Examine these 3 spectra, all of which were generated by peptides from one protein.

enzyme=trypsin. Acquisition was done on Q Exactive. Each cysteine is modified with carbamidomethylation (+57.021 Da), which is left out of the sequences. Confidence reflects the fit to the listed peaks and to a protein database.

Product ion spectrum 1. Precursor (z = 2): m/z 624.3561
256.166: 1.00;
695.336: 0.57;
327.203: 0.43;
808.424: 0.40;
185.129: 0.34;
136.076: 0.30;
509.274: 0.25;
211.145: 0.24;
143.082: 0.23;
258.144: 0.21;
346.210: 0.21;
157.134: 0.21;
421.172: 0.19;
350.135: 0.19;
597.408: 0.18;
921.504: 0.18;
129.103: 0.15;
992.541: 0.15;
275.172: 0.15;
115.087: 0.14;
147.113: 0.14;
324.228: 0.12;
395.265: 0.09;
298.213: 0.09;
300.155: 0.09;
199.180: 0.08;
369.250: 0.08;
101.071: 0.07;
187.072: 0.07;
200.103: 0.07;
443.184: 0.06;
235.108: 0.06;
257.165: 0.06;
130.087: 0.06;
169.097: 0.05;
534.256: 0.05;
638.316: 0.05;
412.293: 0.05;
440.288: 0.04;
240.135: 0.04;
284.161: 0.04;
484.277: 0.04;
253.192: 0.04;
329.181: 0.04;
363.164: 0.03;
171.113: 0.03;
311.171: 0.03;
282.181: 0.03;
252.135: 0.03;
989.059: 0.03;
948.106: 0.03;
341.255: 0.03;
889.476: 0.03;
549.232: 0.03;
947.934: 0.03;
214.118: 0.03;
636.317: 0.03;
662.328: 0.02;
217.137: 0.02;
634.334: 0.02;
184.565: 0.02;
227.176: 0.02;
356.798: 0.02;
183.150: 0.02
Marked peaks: 147.113 (y1 +K); 275.172 (y2 +Q); 346.210 (y3 +A); 509.274 (y4 +Y); 638.316 (y5 +E); 695.336 (y6 +G); 808.424 (y7 +I); 921.504 (y8 +L); 992.541 (y9 +A); 143.082 (b2 +AA); 256.166 (b3 +L); 327.203 (b4 +A); 440.288 (b5 +L); 129.103 (y1-H2O); 130.087 (y1-NH3); 258.144 (y2-NH3); 329.181 (y3-NH3); 115.087 (a2); 412.293 (a5); 157.134 (internal AL-CO); 171.113 (internal IG); 185.129 (internal AL); 187.072 (internal GE); 199.180 (internal LI-CO); 200.103 (internal AQ); 227.176 (internal LI); 235.108 (internal YA); 298.213 (internal LAL); 300.155 (internal IGE); 350.135 (internal GEY); 363.164 (internal YAQ); 369.250 (internal ALAL); 421.172 (internal GEYA); 101.071 (imm. Q); 136.076 (imm. Y)
Top hit: AALALIGEYAQK (high, 99%)

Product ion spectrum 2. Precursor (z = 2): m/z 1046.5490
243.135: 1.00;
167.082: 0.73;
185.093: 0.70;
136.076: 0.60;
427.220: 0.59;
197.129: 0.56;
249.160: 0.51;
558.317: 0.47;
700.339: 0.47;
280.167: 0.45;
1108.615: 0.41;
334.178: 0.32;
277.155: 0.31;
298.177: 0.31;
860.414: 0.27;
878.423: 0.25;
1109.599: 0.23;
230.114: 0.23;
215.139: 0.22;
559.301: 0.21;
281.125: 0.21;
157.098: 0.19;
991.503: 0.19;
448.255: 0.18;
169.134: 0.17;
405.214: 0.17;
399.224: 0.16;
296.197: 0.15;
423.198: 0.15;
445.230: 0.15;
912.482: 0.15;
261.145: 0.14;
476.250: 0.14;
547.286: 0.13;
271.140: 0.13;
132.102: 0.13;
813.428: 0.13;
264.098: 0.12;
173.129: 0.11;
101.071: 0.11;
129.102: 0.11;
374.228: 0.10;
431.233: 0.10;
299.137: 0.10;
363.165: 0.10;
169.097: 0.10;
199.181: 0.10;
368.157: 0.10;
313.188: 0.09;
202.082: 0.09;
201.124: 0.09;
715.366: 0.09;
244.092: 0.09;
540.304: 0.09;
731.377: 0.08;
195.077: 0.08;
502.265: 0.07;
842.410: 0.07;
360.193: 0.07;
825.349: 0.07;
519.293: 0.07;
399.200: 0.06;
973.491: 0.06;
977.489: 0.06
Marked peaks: 132.102 (y1 +L); 261.145 (y2 +E); 374.228 (y3 +I); 558.317 (y5 +PS); 277.155 (b2 +YL); 334.178 (b3 +G); 405.214 (b4 +A); 476.250 (b5 +A); 547.286 (b6 +A); 878.423 (b9 +TTE); 991.503 (b10 +I); 243.135 (y2-H2O); 540.304 (y5-H2O); 731.377 (b8-H2O); 860.414 (b9-H2O); 973.491 (b10-H2O); 249.160 (a2); 448.255 (a5); 519.293 (a6); 271.140 (internal GAAA); 280.167 (internal PSI-H2O); 281.125 (internal SNP-H2O); 298.177 (internal PSI); 299.137 (internal SNP); 313.188 (internal LGAA); 427.220 (internal PSIE); 445.230 (internal TTEI); 101.071 (imm. Q); 136.076 (imm. Y)
Top hit: YLGAAATTEILTQSNPSIEL (high, 99%)

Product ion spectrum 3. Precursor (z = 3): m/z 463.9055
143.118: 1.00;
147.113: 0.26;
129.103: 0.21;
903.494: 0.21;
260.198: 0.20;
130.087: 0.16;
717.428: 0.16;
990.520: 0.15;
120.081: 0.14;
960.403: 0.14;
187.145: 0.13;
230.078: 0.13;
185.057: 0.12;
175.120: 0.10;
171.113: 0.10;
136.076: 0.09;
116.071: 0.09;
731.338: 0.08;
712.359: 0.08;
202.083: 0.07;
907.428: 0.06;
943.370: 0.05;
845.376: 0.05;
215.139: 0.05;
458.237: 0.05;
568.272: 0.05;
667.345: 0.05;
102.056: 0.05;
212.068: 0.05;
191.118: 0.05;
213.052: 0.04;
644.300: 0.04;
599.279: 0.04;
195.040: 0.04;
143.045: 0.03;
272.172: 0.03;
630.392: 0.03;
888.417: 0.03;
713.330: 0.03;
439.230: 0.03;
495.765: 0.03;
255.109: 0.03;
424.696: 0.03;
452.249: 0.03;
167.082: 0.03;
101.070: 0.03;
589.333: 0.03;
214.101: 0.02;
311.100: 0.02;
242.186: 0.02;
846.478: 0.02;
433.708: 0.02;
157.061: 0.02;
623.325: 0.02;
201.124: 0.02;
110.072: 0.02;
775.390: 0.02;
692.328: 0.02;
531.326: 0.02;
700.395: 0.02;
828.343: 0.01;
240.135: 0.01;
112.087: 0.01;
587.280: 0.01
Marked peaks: 147.113 (y1 +K); 260.198 (y2 +I); 531.326 (y4 +RD); 630.392 (y5 +V); 717.428 (y6 +S); 846.478 (y7 +E); 903.494 (y8 +G); 452.249 (y8²⁺); 990.520 (y9 +S); 495.765 (y9²⁺); 171.113 (b2 +GI); 129.103 (y1-H2O); 130.087 (y1-NH3); 242.186 (y2-H2O); 700.395 (y6-NH3); 143.118 (a2); 202.083 (internal NS); 230.078 (internal DN); 458.237 (internal SVRD); 102.056 (imm. E); 112.087 (imm. R-NH3)
Top hit: GIDNSGESVRDIK (high, 99%)

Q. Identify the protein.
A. B3/B4 tRNA-binding domain-containing protein (HMPREF9195_01531, A0AA87TEJ6, Treponema medium).

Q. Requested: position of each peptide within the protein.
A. GIDNSGESVRDIK (26-38), AALALIGEYAQK (203-214), YLGAAATTEILTQSNPSIEL (215-234).

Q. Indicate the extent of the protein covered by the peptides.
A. The covered part amounts to 45 of 234 residues (19%).